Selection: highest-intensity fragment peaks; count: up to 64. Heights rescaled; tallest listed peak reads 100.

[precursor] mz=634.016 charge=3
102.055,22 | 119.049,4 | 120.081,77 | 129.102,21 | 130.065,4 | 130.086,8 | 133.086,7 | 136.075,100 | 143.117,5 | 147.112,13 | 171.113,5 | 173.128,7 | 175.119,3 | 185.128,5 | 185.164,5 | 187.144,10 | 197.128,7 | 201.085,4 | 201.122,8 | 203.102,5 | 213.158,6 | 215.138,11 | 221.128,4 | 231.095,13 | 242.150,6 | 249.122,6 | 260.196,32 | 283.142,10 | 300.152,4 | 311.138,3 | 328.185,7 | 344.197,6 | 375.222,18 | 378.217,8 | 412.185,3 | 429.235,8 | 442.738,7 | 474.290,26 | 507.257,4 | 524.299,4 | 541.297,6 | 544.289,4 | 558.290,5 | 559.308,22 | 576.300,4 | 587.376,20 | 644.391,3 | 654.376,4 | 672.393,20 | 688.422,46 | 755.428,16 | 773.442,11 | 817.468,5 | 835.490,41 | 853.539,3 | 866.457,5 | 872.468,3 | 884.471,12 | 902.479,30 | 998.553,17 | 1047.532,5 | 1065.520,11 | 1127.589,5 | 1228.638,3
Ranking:
#1 KTESLLTEYFTIVDLK [firm, 99%]
Modifications: none; Elemental formula: C88H142N18O28; Theoretical neutral mass: 1899.0241 Da; Share of listed intensity explained: 87%; Backbone bonds with an ion: 11 of 15; Protein match: MI domain-containing protein (AXG93_960s1220, A0A176VG49); Species: Marchantia polymorpha; Observed mass: 1899.026 Da
Peak identities: 147.11 y(1); 260.20 y(2); 375.22 y(3); 474.29 y(4); 587.38 y(5); 688.42 y(6); 835.49 y(7); 998.55 y(8); 1127.59 y(9); 1228.64 y(10); 559.31 b(5); 672.39 b(6); 773.44 b(7); 902.48 b(8); 129.10 y(1)-H2O; 130.09 y(1)-NH3; 541.30 b(5)-H2O; 654.38 b(6)-H2O; 328.19 b(6)-NH3^2+; 755.43 b(7)-H2O; 378.22 b(7)-H2O^2+; 884.47 b(8)-H2O; 442.74 b(8)-H2O^2+; 1047.53 b(9)-H2O; 644.39 a(6); 173.13 internal-SL-CO; 185.16 internal-IV-CO; 187.14 internal-LT-CO; 197.13 internal-LT-H2O; 201.12 internal-SL; 203.10 internal-TE-CO; 213.16 internal-IV; 215.14 internal-LT; 221.13 internal-FT-CO; 231.10 internal-TE; 249.12 internal-FT; 283.14 internal-YF-CO; 311.14 internal-YF; 412.19 internal-YFT; 429.24 internal-TIVD; 102.06 imm(E); 120.08 imm(F); 136.08 imm(Y)

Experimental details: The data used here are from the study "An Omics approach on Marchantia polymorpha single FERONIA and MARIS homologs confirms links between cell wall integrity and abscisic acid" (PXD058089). The sample material stems from Marchantia polymorpha. The sample: run type: fraction series; material: thallus with rhizoids; pooled conditions: Tak-1, Tak-2, Mpfer-1, Mpmri-1; extract: strong cation exchange fractionation; fraction: SCX fraction 8. Digestion was done with trypsin. MS/MS on Q Exactive Plus, fragmentation by HCD.